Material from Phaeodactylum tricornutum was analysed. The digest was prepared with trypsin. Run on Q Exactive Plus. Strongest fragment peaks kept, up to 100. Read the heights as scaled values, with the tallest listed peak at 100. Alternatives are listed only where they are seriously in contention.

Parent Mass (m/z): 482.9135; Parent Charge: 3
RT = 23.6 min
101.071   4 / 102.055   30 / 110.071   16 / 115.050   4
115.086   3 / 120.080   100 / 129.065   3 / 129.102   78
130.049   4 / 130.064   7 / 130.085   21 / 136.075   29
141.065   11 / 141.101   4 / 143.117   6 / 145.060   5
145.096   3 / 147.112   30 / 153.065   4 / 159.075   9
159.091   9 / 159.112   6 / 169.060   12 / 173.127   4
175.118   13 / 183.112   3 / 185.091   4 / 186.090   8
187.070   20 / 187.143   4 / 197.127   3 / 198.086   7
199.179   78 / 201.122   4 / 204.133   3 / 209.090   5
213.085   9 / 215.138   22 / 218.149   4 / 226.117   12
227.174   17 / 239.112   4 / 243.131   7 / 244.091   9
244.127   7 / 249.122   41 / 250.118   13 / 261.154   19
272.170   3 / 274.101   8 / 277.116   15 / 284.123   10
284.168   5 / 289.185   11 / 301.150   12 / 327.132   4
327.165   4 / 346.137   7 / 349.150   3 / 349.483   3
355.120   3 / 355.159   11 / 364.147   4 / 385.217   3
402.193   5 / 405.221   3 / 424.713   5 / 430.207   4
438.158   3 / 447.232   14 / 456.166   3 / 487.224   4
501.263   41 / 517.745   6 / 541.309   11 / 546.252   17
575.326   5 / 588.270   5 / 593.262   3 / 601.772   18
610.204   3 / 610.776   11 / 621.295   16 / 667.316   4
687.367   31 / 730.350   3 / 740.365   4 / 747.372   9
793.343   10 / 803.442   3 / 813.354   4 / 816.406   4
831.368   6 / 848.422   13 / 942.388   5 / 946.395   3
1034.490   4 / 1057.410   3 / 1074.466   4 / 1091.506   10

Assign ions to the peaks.
102.055 Imm-E
129.102 y1-H2O+
130.085 y1-NH3+
147.112 y1+
159.091 Imm-W
199.179 a2+
227.174 b2+
244.091 int. EGG
244.127 y2-NH3+
261.154 y2+
402.193 int. TD[+57.0215]K
424.713 y6++
430.207 y3-NH3+
447.232 y3+
487.224 int. D[+57.0215]KW
517.745 y8++
546.252 y9++
575.326 y4+
588.270 int. TD[+57.0215]KW
601.772 y10-H2O++
610.776 y10++
667.316 y11++
730.350 y5-NH3+
747.372 y5+
848.422 y6+
1034.490 y8+
1091.506 y9+

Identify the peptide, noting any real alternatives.
  LLEGGETD[+57.0215]KWNK [90%]